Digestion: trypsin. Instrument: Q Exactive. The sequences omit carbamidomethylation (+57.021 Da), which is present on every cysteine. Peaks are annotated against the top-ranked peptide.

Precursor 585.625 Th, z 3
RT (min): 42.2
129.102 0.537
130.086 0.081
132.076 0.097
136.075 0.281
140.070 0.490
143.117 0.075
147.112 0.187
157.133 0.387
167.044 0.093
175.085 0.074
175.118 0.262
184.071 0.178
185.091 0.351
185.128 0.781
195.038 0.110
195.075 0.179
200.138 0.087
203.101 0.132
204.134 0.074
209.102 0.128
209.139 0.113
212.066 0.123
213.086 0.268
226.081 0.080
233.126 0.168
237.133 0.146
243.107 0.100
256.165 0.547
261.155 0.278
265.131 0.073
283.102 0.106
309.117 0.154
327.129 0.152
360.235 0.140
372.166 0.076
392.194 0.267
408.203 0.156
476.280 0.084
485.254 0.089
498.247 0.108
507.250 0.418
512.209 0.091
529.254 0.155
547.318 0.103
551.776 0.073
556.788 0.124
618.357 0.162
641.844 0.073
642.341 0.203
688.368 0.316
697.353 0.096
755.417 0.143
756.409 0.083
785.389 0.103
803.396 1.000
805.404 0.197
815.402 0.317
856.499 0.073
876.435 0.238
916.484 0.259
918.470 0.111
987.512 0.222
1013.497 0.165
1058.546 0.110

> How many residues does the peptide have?
Number of residues: 16.

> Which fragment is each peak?
129.102 y1-H2O
130.086 y1-NH3
136.075 immonium Y
147.112 y1
203.101 a2
204.134 y2
213.086 b2-H2O
261.155 y3
265.131 y5++
327.129 b3-H2O
372.166 internal-HAY
392.194 y4
485.254 internal-HAYI
507.250 y9++
512.209 b5-H2O
529.254 y5
556.788 y10++
641.844 y12++
642.341 y6
697.353 y13-NH3++
805.404 y7
876.435 y8
1013.497 y9

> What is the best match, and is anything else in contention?
ETNQGLVHAYIHMGGK, firm, 99%

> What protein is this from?
Elongation factor Ts (tsf, A0A0K2GC36), residues 55 to 70.

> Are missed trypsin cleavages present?
There are none.

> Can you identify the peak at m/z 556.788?
m/z 556.788 is identified as y10++, representing the last 10 residues (VHAYIHMGGK), charge 2+.

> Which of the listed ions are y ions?
y1, y2, y3, y4, y5, y6, y7, y8, y9, y10 and y12.